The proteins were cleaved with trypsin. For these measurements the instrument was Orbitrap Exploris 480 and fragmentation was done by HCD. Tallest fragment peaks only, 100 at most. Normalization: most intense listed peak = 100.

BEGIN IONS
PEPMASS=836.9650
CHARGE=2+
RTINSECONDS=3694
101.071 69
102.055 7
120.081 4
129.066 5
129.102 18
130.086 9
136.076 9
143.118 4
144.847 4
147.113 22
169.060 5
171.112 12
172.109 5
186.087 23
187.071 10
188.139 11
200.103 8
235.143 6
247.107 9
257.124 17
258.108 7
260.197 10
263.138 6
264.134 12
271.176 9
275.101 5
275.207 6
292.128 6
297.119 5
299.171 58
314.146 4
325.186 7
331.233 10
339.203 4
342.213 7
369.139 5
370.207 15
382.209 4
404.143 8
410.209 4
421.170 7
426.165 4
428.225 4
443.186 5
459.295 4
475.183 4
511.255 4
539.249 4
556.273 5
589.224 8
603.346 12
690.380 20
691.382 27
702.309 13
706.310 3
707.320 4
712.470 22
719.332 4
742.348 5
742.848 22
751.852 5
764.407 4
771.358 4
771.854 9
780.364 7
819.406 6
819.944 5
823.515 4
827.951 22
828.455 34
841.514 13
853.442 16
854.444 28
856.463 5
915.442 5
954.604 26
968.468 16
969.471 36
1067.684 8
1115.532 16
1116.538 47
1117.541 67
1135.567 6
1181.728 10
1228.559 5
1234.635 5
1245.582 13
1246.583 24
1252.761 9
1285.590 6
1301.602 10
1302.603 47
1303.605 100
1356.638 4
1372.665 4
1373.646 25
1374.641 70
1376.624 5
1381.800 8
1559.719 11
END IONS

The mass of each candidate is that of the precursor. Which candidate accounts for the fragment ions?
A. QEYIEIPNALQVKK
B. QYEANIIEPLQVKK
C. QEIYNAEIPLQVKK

The answer is B, QYEANIIEPLQVKK. Tally of matched b and y ions: 5 for A, 12 for B and 6 for C.

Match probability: 99%
Identified fragments:
  101.071 a_1
  102.055 imm E
  129.102 y_1-18
  130.086 y_1-17
  136.076 imm Y
  147.113 y_1
  264.134 a_2
  275.101 b_2-17
  275.207 y_2
  292.128 b_2
  339.203 int(PLQ)
  404.143 b_3-17
  421.170 b_3
  475.183 b_4-17
  589.224 b_5-17
  702.309 b_6-17
  712.470 y_6
  719.332 b_6
  828.455 prec-17^2
  841.514 y_7
  954.604 y_8
  1067.684 y_9
  1181.728 y_10
  1252.761 y_11
  1381.800 y_12
Apparently also in the isolation window: IGQAGEFDYSGSQALK, 2+, precursor 835.90. Ions: b_2 171.112, y_2 260.197, b_3 299.171, y_3 331.233, b_4 370.207, y_4 459.295, b_6 556.273, y_6 603.346, y_7 690.380, y_8 853.442, y_9 968.468, y_10 1115.532, y_12 1301.602